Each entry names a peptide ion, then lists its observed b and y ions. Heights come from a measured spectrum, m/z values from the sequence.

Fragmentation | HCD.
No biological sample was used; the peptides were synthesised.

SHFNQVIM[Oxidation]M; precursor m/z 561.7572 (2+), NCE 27
150.0583: 166 <y1+>; 225.0982: 130 <b2+>; 297.0937: 1000 <y2+>; 307.6377: 69 <b5++>; 357.1719: 238 <b6++>
372.1666: 92 <b3+>; 410.1778: 203 <y3+>; 413.7140: 192 <b7++>; 486.2096: 55 <b4+>; 487.2317: 92 <b8++>
509.2462: 14 <y4+>; 614.2681: 444 <b5+>; 713.3365: 888 <b6+>; 826.4206: 768 <b7+>; 973.4560: 157 <b8+>

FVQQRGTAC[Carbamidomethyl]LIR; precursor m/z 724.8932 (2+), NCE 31
175.1190: 1000 <y1+>; 247.1441: 280 <b2+>; 288.2030: 71 <y2+>; 375.2027: 151 <b3+>; 401.2871: 39 <y3+>
524.7533: 237 <b9++>; 537.7955: 70 <y9++>; 561.3177: 44 <y4+>; 601.8248: 61 <y10++>; 632.3549: 145 <y5+>
659.3624: 176 <b5+>; 716.3839: 993 <b6+>; 733.4025: 53 <y6+>; 790.4240: 642 <y7+>; 888.4686: 136 <b8+>
1048.4993: 175 <b9+>; 1161.5834: 321 <b10+>; 1274.6674: 532 <b11+>

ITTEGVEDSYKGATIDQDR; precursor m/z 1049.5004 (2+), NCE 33
175.1190: 286 <y1+>; 215.1390: 107 <b2+>; 290.1459: 25 <y2+>; 418.2045: 609 <y3+>; 445.2293: 26 <b4+>
502.2508: 67 <b5+>; 533.2314: 219 <y4+>; 601.3192: 68 <b6+>; 627.3097: 31 <y11++>; 646.3155: 109 <y5+>
684.8231: 89 <y12++>; 730.3618: 21 <b7+>; 747.3632: 274 <y6+>; 749.3444: 115 <y13++>; 798.8787: 121 <y14++>
818.4003: 217 <y7+>; 827.3893: 439 <y15++>; 845.3887: 60 <b8+>; 875.4218: 1000 <y8+>; 891.9106: 198 <y16++>
942.4345: 473 <y17++>; 992.9584: 292 <y18++>; 1003.5167: 489 <y9+>; 1166.5801: 196 <y10+>; 1253.6121: 380 <y11+>
1280.6005: 22 <b12+>; 1351.6376: 86 <b13+>; 1368.6390: 282 <y12+>; 1497.6816: 288 <y13+>; 1653.7715: 91 <y15+>
1680.7963: 23 <b16+>

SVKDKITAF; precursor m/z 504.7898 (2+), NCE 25
166.0863: 332 <y1+>; 187.1077: 334 <b2+>; 237.1234: 212 <y2+>; 315.2027: 22 <b3+>; 338.1711: 80 <y3+>
386.7318: 75 <b7++>; 411.7396: 1000 <y7++>; 422.2504: 427 <b8++>; 430.2296: 59 <b4+>; 451.2551: 14 <y4+>
461.2738: 99 <y8++>; 558.3246: 69 <b5+>; 579.3501: 53 <y5+>; 671.4086: 172 <b6+>; 694.3770: 316 <y6+>
772.4564: 184 <b7+>; 822.4720: 725 <y7+>; 843.4935: 164 <b8+>

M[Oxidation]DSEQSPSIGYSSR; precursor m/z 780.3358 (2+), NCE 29
175.1190: 31 <y1+>; 262.1510: 46 <y2+>; 263.0696: 393 <b2+>; 349.1830: 143 <y3+>; 350.1017: 132 <b3+>
433.7220: 35 <y8++>; 477.2380: 7 <y9++>; 479.1442: 101 <b4+>; 512.2463: 65 <y4+>; 569.2678: 406 <y5+>
607.2028: 59 <b5+>; 682.3519: 92 <y6+>; 694.2349: 63 <b6+>; 769.3839: 82 <y7+>; 866.4366: 1000 <y8+>
953.4687: 620 <y9+>; 991.4037: 8 <b9+>; 1081.5272: 300 <y10+>; 1210.5698: 149 <y11+>; 1297.6019: 139 <y12+>
1412.6288: 37 <y13+>

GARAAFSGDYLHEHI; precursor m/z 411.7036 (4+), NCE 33
129.0659: 57 <b2+>; 132.1019: 150 <y1+>; 178.6057: 33 <b4++>; 214.1242: 87 <b5++>; 268.1348: 97 <y4++>
269.1608: 492 <y2+>; 285.1670: 262 <b3+>; 324.6768: 66 <y5++>; 356.2041: 320 <b4+>; 398.2034: 204 <y3+>
406.2085: 179 <y6++>; 427.2412: 1000 <b5+>; 463.7220: 107 <y7++>; 492.2327: 261 <y8++>; 535.2623: 465 <y4+>
535.7487: 284 <y9++>; 574.3096: 187 <b6+>; 648.3464: 229 <y5+>; 811.4097: 100 <y6+>; 926.4366: 70 <y7+>
983.4581: 54 <y8+>

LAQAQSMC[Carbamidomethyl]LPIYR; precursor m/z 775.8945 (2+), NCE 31
175.1190: 166 <y1+>; 185.1284: 148 <b2+>; 313.1870: 366 <b3+>; 338.1823: 129 <y2+>; 384.2242: 157 <b4+>
512.2827: 20 <b5+>; 548.3191: 715 <y4+>; 661.4032: 167 <y5+>; 821.4338: 433 <y6+>; 952.4743: 421 <y7+>
1039.5063: 1000 <y8+>; 1167.5649: 565 <y9+>; 1238.6021: 595 <y10+>; 1366.6606: 57 <y11+>

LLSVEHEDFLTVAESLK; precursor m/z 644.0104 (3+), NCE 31
147.1128: 74 <y1+>; 227.1754: 253 <b2+>; 260.1969: 39 <y2+>; 314.2074: 18 <b3+>; 347.2289: 123 <y3+>
462.2271: 13 <b8++>; 476.2715: 70 <y4+>; 535.7613: 14 <b9++>; 547.3086: 329 <y5+>; 646.3770: 249 <y6+>
694.8564: 203 <y12++>; 747.4247: 439 <y7+>; 759.3777: 95 <y13++>; 808.4199: 11 <b7+>; 808.9119: 69 <y14++>
852.4280: 1000 <y15++>; 860.5088: 162 <y8+>; 908.9700: 207 <y16++>; 923.4469: 90 <b8+>; 1007.5771: 50 <y9+>
1070.5153: 225 <b9+>; 1122.6041: 94 <y10+>; 1183.5994: 48 <b10+>; 1251.6467: 81 <y11+>; 1388.7056: 32 <y12+>

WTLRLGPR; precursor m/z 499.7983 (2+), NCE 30
175.1190: 1000 <y1+>; 272.1717: 242 <y2+>; 288.1343: 615 <b2+>; 329.1932: 677 <y3+>; 356.2348: 360 <y6++>
406.7587: 305 <y7++>; 442.2773: 881 <y4+>; 557.3195: 423 <b4+>; 598.3784: 50 <y5+>; 670.4035: 205 <b5+>
711.4624: 78 <y6+>; 727.4250: 331 <b6+>; 812.5101: 52 <y7+>; 824.4777: 484 <b7+>

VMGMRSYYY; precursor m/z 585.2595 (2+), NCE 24
182.0812: 497 <y1+>; 231.1162: 205 <b2+>; 288.1376: 32 <b3+>; 288.1432: 32 <b5++>; 345.1445: 188 <y2+>
413.1909: 34 <b7++>; 470.2051: 8 <y7++>; 494.7226: 63 <b8++>; 535.7253: 62 <y8++>; 575.2792: 29 <b5+>
662.3113: 14 <b6+>; 751.3409: 44 <y5+>; 825.3746: 324 <b7+>; 882.3815: 37 <y6+>; 939.4029: 1000 <y7+>
988.4379: 484 <b8+>; 1070.4434: 209 <y8+>

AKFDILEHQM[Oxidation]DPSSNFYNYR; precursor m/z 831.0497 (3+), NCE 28
175.1190: 82 <y1+>; 200.1394: 379 <b2+>; 338.1823: 40 <y2+>; 347.2078: 118 <b3+>; 452.2252: 55 <y3+>
462.2347: 95 <b4+>; 541.7851: 67 <b9++>; 574.2620: 204 <y9++>; 575.3188: 43 <b5+>; 615.2885: 180 <y4+>
615.3028: 180 <b10++>; 672.8163: 285 <b11++>; 762.3569: 98 <y5+>; 764.8586: 40 <b13++>; 808.3747: 60 <b14++>
817.4454: 55 <b7+>; 837.8519: 170 <y13++>; 865.3961: 35 <b15++>; 876.3999: 106 <y6+>; 902.3732: 86 <y14++>
954.5043: 76 <b8+>; 958.9152: 166 <y15++>; 963.4319: 108 <y7+>; 1015.4573: 140 <y16++>; 1050.4640: 95 <y8+>
1072.9707: 203 <y17++>; 1146.5049: 666 <y18++>; 1147.5167: 1000 <y9+>; 1409.5791: 38 <y11+>

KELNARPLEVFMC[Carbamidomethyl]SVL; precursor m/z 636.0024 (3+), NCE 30
132.1019: 377 <y1+>; 231.1703: 148 <y2+>; 258.1448: 12 <b2+>; 318.2024: 13 <y3+>; 371.2289: 30 <b3+>
526.2984: 76 <b9++>; 575.8326: 397 <b10++>; 649.3668: 1000 <b11++>; 712.4100: 26 <b6+>; 714.8870: 273 <b12++>
794.9023: 113 <b13++>; 824.9311: 64 <y14++>; 838.4184: 162 <b14++>; 887.9526: 21 <b15++>; 889.4524: 37 <y15++>
1051.5895: 27 <b9+>; 1150.6578: 34 <b10+>; 1297.7263: 24 <b11+>

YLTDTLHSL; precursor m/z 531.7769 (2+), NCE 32
110.0706: 428 <H immonium>; 132.1019: 97 <y1+>; 219.1339: 96 <y2+>; 277.1547: 386 <b2+>; 356.1928: 929 <y3+>
378.2024: 33 <b3+>; 393.7032: 15 <y7++>; 469.2769: 99 <y4+>; 570.3246: 180 <y5+>; 685.3515: 196 <y6+>
786.3992: 1000 <y7+>; 899.4833: 185 <y8+>

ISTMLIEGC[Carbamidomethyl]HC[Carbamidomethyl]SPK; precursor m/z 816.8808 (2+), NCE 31
147.1128: 54 <y1+>; 201.1234: 70 <b2+>; 244.1656: 172 <y2+>; 302.1711: 192 <b3+>; 331.1976: 86 <y3+>
433.2115: 385 <b4+>; 487.6946: 24 <y8++>; 491.2282: 169 <y4+>; 544.2366: 94 <y9++>; 546.2956: 203 <b5+>
600.7786: 107 <y10++>; 628.2872: 146 <y5+>; 659.3796: 16 <b6+>; 666.2989: 132 <y11++>; 716.8227: 171 <y12++>
760.3387: 201 <y13++>; 788.3178: 95 <y6+>; 845.3393: 653 <y7+>; 974.3818: 1000 <y8+>; 1087.4659: 890 <y9+>
1142.5333: 17 <b10+>; 1200.5500: 441 <y10+>; 1302.5640: 21 <b11+>; 1331.5905: 111 <y11+>; 1389.5959: 23 <b12+>
1432.6382: 67 <y12+>